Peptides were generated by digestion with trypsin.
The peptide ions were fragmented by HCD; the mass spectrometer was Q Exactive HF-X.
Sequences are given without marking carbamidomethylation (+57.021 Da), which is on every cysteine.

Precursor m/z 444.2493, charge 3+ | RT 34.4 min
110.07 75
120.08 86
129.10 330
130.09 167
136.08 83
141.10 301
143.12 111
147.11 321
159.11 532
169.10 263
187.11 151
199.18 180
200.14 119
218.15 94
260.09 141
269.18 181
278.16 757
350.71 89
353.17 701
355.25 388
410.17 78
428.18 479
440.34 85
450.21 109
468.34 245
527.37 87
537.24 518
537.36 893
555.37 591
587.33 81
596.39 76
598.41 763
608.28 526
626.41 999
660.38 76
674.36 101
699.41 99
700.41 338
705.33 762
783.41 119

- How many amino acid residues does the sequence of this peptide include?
  13 residues.

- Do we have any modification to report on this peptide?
  No, none.

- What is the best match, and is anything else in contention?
  RVVISAPASGDMK - high

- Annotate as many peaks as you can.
  147.11 -> y1; 278.16 -> y2; 450.21 -> y4; 537.24 -> y5; 608.28 -> y6; 705.33 -> y7; 353.17 -> y7++; 355.25 -> b3; 468.34 -> b4; 555.37 -> b5; 626.41 -> b6; 129.10 -> y1-H2O; 130.09 -> y1-NH3; 120.08 -> b2-NH3++; 537.36 -> b5-H2O; 269.18 -> b5-H2O++; 440.34 -> a4; 527.37 -> a5; 598.41 -> a6; 141.10 -> int. AP-CO; 169.10 -> int. AP; 260.09 -> int. SGD; 428.18 -> int. PASGD

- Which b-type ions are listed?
  b3, b4, b5 and b6.